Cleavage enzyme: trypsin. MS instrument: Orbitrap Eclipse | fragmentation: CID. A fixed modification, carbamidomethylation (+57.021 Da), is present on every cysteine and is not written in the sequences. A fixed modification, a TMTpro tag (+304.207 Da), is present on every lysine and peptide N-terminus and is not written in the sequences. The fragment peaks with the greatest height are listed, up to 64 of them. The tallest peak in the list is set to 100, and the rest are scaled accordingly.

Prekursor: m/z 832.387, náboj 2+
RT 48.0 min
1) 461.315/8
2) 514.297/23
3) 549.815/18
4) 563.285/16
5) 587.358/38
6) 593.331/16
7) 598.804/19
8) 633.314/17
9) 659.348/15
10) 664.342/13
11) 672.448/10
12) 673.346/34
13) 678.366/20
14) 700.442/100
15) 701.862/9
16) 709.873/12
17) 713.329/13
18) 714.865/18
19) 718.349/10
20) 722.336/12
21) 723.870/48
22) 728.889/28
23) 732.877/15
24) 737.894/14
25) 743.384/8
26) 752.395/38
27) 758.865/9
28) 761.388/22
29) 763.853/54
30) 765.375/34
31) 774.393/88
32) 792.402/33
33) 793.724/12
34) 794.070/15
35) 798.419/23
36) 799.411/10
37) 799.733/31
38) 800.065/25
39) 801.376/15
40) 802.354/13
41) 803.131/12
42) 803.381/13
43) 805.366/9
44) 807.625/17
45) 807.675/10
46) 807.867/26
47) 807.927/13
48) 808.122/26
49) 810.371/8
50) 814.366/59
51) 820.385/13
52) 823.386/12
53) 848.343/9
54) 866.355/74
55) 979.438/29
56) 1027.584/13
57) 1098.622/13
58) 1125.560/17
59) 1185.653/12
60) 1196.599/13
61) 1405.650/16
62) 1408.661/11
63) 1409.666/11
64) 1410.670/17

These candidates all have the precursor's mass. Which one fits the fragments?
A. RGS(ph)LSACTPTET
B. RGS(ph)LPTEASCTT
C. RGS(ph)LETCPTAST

Select B (RGS(ph)LPTEASCTT). Matched b and y ions per candidate: 4 for A, 9 for B and 4 for C.

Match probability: 99%
What each peak is:
461.315,b1
514.297,b7-H3PO4^2
549.815,b8-H3PO4^2
563.285,b7^2
587.358,b3-H3PO4
593.331,b9-H3PO4^2
598.804,b8^2
633.314,b9-H2O^2
673.346,b10-H3PO4^2
700.442,b4-H3PO4
713.329,b10-H2O^2
722.336,b10^2
723.870,b11-H3PO4^2
763.853,b11-H2O^2
798.419,b4
823.386,precursor-H2O^2
848.343,y8-H2O
866.355,y8
979.438,y9
1027.584,b7-H3PO4
1098.622,b8-H3PO4
1125.560,b7
1185.653,b9-H3PO4
1196.599,b8